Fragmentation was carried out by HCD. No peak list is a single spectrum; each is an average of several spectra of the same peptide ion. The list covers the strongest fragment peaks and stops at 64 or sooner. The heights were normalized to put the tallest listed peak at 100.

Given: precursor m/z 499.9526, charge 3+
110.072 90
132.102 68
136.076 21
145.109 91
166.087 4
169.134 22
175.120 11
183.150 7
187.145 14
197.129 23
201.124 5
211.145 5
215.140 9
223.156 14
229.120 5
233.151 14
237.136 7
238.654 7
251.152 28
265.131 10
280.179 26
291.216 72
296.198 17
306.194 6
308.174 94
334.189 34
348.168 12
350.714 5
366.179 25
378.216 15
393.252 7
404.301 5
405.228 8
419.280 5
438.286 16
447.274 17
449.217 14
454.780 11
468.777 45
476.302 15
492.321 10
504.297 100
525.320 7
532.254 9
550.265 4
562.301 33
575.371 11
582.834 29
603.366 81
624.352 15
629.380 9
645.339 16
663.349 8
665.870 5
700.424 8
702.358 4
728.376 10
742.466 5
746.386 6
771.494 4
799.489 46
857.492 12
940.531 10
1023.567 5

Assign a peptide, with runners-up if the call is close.
[iTRAQ4plex]-YPVVPVHLDTTI
Confidence in the match: almost certain

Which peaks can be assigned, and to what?
imm(H): 110.072
y1: 132.102
imm(Y): 136.076
cleaved tag: 145.109
int PV-28: 169.134
int PV: 197.129
int LD-28: 201.124
y2-18: 215.140
int HL-28: 223.156
int LD: 229.120
y2: 233.151
int VH: 237.136
int HL: 251.152
a1: 280.179
int PVV: 296.198
b1: 308.174
int PVH: 334.189
int HLD: 366.179
int PVVP: 393.252
b2: 405.228
int PVHL: 447.274
b7^2: 468.777
a3: 476.302
int PVVPV: 492.321
b3: 504.297
b8^2: 525.320
int PVHLD: 562.301
a4: 575.371
b9^2: 582.834
b4: 603.366
b10-18^2: 624.352
int PVVPVH: 629.380
int PVHLDT: 663.349
b5: 700.424
a6: 771.494
b6: 799.489

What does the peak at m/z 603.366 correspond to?
m/z 603.366 = b4; the first 4 residues (YPVV), charge 1+.

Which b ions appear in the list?
b1, b2, b3, b4, b5, b6, b7, b8 and b9.

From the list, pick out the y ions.
y1 and y2.